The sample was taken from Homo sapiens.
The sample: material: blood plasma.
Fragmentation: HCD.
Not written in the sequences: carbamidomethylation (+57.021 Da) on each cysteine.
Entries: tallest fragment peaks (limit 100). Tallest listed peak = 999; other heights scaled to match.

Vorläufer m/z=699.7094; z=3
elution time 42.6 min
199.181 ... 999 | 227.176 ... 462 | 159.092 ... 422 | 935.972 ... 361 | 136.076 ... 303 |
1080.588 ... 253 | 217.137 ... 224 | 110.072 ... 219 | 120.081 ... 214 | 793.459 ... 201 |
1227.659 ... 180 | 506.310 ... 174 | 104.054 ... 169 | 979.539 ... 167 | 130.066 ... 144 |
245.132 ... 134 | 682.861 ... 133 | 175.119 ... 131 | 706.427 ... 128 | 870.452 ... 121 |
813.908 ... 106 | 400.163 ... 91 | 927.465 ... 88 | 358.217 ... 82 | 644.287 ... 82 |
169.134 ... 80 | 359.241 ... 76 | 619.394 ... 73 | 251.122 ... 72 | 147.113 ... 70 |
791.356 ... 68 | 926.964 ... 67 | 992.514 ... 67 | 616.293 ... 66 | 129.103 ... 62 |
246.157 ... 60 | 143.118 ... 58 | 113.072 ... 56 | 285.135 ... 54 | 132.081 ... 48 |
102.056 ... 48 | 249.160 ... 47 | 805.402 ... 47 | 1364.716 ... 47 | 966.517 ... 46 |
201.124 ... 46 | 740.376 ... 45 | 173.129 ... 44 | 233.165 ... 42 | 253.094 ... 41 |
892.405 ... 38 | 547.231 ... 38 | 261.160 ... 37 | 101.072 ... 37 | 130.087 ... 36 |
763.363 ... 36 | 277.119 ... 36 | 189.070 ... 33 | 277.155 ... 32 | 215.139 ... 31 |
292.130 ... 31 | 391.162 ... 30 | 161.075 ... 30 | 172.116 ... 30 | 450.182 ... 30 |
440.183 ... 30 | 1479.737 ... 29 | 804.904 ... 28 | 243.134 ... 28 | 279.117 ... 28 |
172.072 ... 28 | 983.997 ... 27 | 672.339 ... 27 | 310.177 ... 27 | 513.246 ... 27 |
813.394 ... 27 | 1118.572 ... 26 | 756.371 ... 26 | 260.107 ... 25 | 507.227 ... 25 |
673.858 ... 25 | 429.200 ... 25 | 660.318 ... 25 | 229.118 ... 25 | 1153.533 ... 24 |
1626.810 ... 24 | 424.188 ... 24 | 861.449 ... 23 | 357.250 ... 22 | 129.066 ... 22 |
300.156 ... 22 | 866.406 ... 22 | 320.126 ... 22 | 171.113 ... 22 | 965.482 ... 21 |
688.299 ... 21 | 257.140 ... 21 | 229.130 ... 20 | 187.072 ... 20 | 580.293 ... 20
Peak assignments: y1 (175.119), y2 (246.157), y3 (359.241), y4 (506.310), y5 (619.394), y6 (706.427), y7 (793.459), y8 (979.539), y9 (1080.588), y10 (1227.659), y11 (1364.716), y11^2+ (682.861), y12 (1479.737), y12^2+ (740.376), y13 (1626.810), y13^2+ (813.908), y15^2+ (935.972), y16^2+ (992.514), b2 (227.176), b3 (358.217), b7 (870.452), b9 (1118.572), y2-NH3 (229.130), y11-H2O^2+ (673.858), y13-H2O^2+ (804.904), y13-NH3^2+ (805.402), y14-H2O^2+ (861.449), y15-H2O^2+ (926.964), y15-NH3^2+ (927.465), y16-NH3^2+ (983.997), a2 (199.181), internal-SL-CO (173.129), internal-SL (201.124), internal-IM-CO (217.137), internal-IF-CO (233.165), internal-IM (245.132), internal-DH (253.094), internal-HF-CO (257.140), internal-IF (261.160), internal-HF (285.135), internal-FDH (400.163), internal-MIFD (507.227), internal-IFDH (513.246), internal-FDHF (547.231), imm. M (104.054), imm. H (110.072), imm. F (120.081), imm. W (159.092)
Putative peptide: IIMIFDHFTWSSLFLAR, high
Molecular formula: C102H149N23O23S; Calculated mass: 2096.0917 Da; Precursor mass error: +7.0 ppm; Intensity explained: 73%; Source protein: Corticosteroid-binding globulin (SERPINA6, P08185); Location: 384-400; Taxon: Homo sapiens; Order not fixed by the main ion series: none